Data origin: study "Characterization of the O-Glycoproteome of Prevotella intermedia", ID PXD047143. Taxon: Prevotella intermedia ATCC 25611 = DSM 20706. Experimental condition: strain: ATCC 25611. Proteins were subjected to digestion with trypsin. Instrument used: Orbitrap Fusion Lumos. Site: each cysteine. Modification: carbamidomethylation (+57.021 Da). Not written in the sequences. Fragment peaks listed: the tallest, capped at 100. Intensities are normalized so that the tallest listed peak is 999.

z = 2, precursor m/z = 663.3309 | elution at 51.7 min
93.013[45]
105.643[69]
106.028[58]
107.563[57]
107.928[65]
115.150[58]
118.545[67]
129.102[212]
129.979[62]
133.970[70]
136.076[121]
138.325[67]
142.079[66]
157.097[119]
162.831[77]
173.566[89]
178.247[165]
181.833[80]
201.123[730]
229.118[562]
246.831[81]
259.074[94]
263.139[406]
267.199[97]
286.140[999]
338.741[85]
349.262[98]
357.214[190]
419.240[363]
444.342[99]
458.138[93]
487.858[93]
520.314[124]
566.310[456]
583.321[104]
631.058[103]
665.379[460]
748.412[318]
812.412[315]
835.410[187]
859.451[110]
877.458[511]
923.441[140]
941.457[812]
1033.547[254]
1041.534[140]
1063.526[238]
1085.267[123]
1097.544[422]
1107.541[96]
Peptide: DLGVEM[Oxidation]VFRPF
P(correct): 0.99
Not ruled out: none
Mods: oxidation on M6
Chemical formula: C61H92N14O17S
Precursor error: -1.0 ppm
Order taken from the database: D1-L2, P10-F11
Peaks accounted for: 286.140 is b3+, 941.457 is y7+, 201.123 is a2+, 229.118 is b2+, 877.458 is y7-CH4SO+, 665.379 is y5+, 566.310 is y4+, 1097.544 is y9+, 263.139 is y2+, 419.240 is y3+, 748.412 is y6-CH4SO+, 812.412 is y6+, 1033.547 is y9-CH4SO+, 1063.526 is b9+, 129.102 is int GV-CO, 923.441 is y7-H2O+, 157.097 is int GV